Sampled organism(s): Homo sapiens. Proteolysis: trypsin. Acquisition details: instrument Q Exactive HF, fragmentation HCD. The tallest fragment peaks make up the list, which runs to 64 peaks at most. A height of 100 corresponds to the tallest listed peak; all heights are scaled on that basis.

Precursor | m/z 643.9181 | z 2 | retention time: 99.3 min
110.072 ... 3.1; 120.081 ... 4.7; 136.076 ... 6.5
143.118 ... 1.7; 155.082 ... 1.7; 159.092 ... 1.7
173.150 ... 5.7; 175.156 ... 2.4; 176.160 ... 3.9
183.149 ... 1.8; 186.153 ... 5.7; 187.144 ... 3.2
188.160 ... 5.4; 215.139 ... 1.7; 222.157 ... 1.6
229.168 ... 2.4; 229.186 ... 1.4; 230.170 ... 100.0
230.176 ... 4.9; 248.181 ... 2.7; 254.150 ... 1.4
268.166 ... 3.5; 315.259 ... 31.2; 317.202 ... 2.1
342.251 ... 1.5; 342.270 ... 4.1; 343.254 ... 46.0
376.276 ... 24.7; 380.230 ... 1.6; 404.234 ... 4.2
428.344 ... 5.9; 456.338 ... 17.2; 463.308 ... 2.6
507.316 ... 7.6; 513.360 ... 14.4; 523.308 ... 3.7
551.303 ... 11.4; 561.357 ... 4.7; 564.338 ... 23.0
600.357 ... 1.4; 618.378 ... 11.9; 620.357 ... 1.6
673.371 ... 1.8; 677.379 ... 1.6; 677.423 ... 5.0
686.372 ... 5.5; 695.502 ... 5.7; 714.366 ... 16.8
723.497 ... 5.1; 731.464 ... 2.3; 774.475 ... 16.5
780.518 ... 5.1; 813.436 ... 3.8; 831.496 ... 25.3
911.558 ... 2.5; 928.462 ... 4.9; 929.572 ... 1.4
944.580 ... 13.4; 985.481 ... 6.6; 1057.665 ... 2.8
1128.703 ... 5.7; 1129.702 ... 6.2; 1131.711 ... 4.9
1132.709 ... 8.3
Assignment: [TMT6plex]-LLGPLGMK[TMT6plex] [0.99]
Molecular formula: C54[13C]8H109N11[15N]2O13S
Calculated mass: 1285.8198 Da
Mass error: +1.5 ppm
Cleavages seen: 7 of 7
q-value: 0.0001
Source protein: Glycogen debranching enzyme (AGL, P35573)
Matched peaks: y1 (376.276), y2 (507.316), y3 (564.338), y4 (677.423), y5 (774.475), y6 (831.496), y7 (944.580), b1 (343.254), b2 (456.338), b3 (513.360), b5 (723.497), b6 (780.518), b7 (911.558), a1 (315.259), a2 (428.344), a5 (695.502), internal-GP (155.082), internal-LGP (268.166), whole tag (230.170)